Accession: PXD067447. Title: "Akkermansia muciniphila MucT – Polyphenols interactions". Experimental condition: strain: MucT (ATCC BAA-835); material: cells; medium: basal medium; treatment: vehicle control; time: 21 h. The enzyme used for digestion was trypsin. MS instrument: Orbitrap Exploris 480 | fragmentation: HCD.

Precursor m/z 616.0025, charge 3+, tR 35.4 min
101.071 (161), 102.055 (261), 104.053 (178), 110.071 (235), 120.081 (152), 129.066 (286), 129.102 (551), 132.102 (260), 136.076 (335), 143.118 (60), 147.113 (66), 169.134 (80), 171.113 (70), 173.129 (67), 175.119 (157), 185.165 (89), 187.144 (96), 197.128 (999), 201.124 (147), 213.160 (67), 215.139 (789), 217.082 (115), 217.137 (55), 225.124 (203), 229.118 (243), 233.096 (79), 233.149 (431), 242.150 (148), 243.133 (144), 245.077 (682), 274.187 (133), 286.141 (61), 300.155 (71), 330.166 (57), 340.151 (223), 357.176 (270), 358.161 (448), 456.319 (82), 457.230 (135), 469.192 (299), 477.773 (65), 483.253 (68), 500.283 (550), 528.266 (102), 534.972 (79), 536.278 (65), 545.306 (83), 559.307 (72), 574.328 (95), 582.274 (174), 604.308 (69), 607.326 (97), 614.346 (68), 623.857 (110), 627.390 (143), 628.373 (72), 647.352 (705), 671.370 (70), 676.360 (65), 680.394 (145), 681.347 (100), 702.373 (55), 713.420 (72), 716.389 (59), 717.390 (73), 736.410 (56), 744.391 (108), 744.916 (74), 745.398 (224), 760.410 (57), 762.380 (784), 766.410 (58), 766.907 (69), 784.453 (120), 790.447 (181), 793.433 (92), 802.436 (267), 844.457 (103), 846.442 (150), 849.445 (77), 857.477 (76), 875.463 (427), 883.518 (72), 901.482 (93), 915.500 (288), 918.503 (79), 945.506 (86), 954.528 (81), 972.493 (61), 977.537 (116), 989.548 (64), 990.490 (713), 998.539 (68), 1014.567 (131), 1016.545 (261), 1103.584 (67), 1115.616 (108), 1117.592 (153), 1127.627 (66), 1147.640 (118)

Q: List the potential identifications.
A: EIDELVAVKEKDIMTI, confident

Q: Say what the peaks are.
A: {"215.139": "a2", "358.161": "b3", "233.149": "y2", "469.192": "b4-18", "802.436": "y14^2+", "102.055": "a1", "132.102": "y1", "340.151": "b3-18", "225.124": "b2-18", "104.053": "imm. M", "582.274": "b5-18", "680.394": "y12^2+", "243.133": "b2", "457.230": "int(DELV)", "1147.640": "y10", "977.537": "y8", "623.857": "y11^2+", "681.347": "b6-18", "574.328": "y10^2+", "793.433": "y14-18^2+", "849.445": "y7", "744.916": "y13^2+", "676.360": "b12-18^2+", "330.166": "a3", "736.410": "y13-17^2+", "702.373": "y6-18"}
Likely co-fragmented peptide: GALDLDFPEVR, 2+, precursor 616.32. Ions: b2 129.066, y1 175.119, b3 242.150, y2 274.187, b4 357.176, y4 500.283, y5 647.352, y6 762.380, y7 875.463, y8 990.490